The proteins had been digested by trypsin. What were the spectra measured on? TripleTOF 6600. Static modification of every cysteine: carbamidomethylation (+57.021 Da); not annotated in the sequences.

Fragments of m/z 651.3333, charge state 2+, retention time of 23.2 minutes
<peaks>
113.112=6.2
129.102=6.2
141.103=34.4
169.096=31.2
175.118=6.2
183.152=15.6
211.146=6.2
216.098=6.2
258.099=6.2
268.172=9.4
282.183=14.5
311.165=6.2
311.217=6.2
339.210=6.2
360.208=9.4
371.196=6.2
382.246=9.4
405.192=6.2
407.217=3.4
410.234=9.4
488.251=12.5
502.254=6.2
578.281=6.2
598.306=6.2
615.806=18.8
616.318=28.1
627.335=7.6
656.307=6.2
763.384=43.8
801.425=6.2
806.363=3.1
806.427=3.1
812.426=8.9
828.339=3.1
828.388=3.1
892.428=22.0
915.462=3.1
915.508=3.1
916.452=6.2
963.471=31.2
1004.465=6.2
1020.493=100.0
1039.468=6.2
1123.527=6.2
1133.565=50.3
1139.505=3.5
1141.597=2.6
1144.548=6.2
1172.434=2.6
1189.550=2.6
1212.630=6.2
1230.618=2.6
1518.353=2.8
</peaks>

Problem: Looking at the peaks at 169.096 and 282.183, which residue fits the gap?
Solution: The interval measures 113.087 and matches leucine or isoleucine (L/I), residue mass 113.084.

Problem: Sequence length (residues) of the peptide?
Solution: Length: 12 residues.

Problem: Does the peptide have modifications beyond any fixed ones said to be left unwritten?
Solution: None.

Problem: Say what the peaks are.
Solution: 175.118 = y1 +R, 488.251 = y4 +QNA, 616.318 = y5 +Q, 763.384 = y6 +F, 892.428 = y7 +E, 963.471 = y8 +A, 1020.493 = y9 +G, 1133.565 = y10 +L, 1230.618 = y11 +P, 615.806 = y11(2+), 169.096 = b2 +AP, 282.183 = b3 +L, 410.234 = b5 +GA, 1212.630 = y11-18, 1039.468 = b10-17, 141.103 = a2, 382.246 = a5

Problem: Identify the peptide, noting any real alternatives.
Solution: APLGAEFQQNAR
Probability correct: 0.99